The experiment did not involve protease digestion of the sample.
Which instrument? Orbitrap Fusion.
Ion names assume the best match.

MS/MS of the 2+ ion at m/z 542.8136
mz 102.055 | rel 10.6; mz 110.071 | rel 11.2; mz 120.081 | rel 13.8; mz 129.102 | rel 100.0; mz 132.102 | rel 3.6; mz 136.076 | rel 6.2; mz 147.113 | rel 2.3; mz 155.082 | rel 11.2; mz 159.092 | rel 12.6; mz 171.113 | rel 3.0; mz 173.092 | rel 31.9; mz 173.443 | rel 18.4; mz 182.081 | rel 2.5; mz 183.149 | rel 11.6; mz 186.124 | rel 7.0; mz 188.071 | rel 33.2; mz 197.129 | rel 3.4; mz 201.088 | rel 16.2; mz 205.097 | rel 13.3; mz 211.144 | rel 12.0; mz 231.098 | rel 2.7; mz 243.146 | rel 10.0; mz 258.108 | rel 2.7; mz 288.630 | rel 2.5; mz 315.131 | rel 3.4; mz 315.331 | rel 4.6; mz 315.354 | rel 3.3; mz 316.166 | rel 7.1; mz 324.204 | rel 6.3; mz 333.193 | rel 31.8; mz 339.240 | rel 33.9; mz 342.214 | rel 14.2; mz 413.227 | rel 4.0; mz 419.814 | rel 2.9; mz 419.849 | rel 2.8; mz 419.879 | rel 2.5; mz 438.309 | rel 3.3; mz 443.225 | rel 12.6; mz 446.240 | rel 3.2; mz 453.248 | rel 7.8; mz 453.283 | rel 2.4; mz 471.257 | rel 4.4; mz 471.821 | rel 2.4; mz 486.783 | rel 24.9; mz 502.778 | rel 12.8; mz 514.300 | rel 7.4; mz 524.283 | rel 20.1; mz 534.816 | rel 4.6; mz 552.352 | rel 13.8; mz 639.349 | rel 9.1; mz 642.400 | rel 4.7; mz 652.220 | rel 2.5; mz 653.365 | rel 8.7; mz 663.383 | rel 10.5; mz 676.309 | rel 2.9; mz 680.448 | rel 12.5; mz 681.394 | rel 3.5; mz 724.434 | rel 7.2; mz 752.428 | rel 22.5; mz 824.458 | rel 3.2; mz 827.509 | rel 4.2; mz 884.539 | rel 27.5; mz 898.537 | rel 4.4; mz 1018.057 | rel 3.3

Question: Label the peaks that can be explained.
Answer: y1 +W = 205.097, y2 +K = 333.193, y5 +VPI = 642.400, y7 +GK = 827.509, y8 +G = 884.539, b2 +AE = 201.088, b3 +G = 258.108, b4 +G = 315.131, b5 +K = 443.225, b7 +VP = 639.349, b8 +I = 752.428, y2-NH3 = 316.166, b6-H2O = 524.283, a2 = 173.092, a8 = 724.434, int(GGK) = 243.146, int(PIK) = 339.240, int(GGKV) = 342.214, int(KVPI) = 438.309, immonium E = 102.055, immonium W = 159.092

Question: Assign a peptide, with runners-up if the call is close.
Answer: AEGGKVPIKW
P(correct): 99%